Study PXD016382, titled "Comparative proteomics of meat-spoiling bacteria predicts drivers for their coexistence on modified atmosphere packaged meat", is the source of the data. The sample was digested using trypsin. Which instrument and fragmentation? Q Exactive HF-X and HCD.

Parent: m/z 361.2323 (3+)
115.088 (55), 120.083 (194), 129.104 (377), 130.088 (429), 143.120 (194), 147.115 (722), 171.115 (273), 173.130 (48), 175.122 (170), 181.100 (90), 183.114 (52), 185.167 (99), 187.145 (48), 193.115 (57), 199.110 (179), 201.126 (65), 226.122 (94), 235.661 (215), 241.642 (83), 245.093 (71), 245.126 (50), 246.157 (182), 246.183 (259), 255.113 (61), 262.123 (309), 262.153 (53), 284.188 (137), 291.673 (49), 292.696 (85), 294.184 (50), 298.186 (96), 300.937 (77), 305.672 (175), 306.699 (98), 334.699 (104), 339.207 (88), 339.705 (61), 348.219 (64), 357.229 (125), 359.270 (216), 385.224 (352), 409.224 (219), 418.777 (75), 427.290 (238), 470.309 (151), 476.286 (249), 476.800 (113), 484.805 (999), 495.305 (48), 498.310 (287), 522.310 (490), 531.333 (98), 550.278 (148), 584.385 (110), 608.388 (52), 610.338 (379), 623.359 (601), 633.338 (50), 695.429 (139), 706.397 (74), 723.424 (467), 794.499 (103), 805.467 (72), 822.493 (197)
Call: LDRLPQLVK (confidence 0.99)
Mods: none | Elemental formula: C49H88N14O13 | Calculated mass: 1080.6655 Da | Error: +8.8 ppm | Neutral mass: 1080.675 Da | Residues whose order the peaks leave open: none
Peak identities:
115.088 55 unassigned
120.083 194 unassigned
129.104 377 y1-H2O
130.088 429 y1-NH3
143.120 194 unassigned
147.115 722 y1
171.115 273 unassigned
173.130 48 unassigned
175.122 170 unassigned
181.100 90 unassigned
183.114 52 unassigned
185.167 99 unassigned
187.145 48 unassigned
193.115 57 b3++
199.110 179 unassigned
201.126 65 a2
226.122 94 internal-PQ
235.661 215 unassigned
241.642 83 unassigned
245.093 71 unassigned
245.126 50 unassigned
246.157 182 unassigned
246.183 259 y2
255.113 61 unassigned
262.123 309 unassigned
262.153 53 unassigned
284.188 137 unassigned
291.673 49 unassigned
292.696 85 y5++
294.184 50 unassigned
298.186 96 b5++
300.937 77 unassigned
305.672 175 unassigned
306.699 98 unassigned
334.699 104 unassigned
339.207 88 internal-LPQ
339.705 61 unassigned
348.219 64 unassigned
357.229 125 a3
359.270 216 y3
385.224 352 b3
409.224 219 unassigned
418.777 75 y7-NH3++
427.290 238 y7++
470.309 151 unassigned
476.286 249 y8-NH3++
476.800 113 unassigned
484.805 999 y8++
495.305 48 unassigned
498.310 287 b4
522.310 490 unassigned
531.333 98 unassigned
550.278 148 unassigned
584.385 110 y5
608.388 52 unassigned
610.338 379 unassigned
623.359 601 unassigned
633.338 50 unassigned
695.429 139 a6
706.397 74 b6-NH3
723.424 467 b6
794.499 103 unassigned
805.467 72 unassigned
822.493 197 unassigned